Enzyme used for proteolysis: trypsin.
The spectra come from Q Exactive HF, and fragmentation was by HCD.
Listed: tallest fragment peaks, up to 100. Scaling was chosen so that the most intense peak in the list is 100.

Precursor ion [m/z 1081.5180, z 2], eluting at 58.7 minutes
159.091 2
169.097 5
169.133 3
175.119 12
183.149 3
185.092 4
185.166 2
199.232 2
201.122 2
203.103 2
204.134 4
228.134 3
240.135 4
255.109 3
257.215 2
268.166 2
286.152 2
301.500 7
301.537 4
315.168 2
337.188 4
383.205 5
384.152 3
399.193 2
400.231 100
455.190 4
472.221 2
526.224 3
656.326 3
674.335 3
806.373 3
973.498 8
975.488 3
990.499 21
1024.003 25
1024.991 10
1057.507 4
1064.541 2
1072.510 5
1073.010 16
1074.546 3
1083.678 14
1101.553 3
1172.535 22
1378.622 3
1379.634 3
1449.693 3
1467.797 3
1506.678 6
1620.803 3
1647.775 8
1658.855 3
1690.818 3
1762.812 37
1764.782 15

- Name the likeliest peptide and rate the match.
  DREAALGAWSDALSGFDGPAR (high, 98%)

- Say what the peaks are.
  175.119	y1
400.231	y4
806.373	y8
990.499	y10
1378.622	y13
1449.693	y14
1506.678	y15
1690.818	y17
1024.003	y20++
472.221	b4
656.326	b6
1057.507	b10
1172.535	b11
1647.775	b16
1762.812	b17
383.205	y4-NH3
255.109	b2-NH3
384.152	b3-NH3
455.190	b4-NH3
526.224	b5-NH3
1072.510	parent-H2O++
1073.010	parent-NH3++
169.097	int. PA
201.122	int. LS
286.152	int. RE
159.091	imm(W)
1379.634	y13 13C

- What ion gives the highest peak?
  Peak m/z 400.231 -> y4: the last 4 residues (GPAR), charge 1+.

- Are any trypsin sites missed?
  Uncut after R2; total 1.